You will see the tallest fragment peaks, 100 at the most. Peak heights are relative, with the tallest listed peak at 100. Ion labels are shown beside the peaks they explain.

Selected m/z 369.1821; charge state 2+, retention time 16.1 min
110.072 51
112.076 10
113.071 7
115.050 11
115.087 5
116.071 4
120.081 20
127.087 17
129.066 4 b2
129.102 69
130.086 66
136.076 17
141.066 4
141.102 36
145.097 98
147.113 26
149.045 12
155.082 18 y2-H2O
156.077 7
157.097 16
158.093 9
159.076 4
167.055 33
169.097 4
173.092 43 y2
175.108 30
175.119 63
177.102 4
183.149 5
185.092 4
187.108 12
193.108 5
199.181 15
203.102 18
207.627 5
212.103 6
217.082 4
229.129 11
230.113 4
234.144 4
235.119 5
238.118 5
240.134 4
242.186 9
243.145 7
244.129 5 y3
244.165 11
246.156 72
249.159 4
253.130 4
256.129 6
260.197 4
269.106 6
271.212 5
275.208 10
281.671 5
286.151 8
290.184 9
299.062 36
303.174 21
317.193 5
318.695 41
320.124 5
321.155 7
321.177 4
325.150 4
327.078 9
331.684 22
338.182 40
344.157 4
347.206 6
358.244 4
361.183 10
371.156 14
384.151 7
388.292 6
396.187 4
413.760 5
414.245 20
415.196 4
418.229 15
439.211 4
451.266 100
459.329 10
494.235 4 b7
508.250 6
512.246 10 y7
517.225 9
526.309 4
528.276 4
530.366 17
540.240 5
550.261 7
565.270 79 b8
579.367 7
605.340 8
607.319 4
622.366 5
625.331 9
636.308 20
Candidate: GAPGGPGAPG
Chance of being right: 0.40
Neutral mass: 736.350 Da

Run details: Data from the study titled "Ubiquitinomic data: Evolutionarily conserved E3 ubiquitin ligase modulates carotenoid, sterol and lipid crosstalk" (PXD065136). The specimen is from Phaffia rhodozyma. The sample: strain: CBS 6938; material: cells; time: 12 h culture; extract: K-ε-GG ubiquitin remnant peptide enrichment. enzyme=trypsin. Data were collected with HCD fragmentation on Q Exactive HF-X.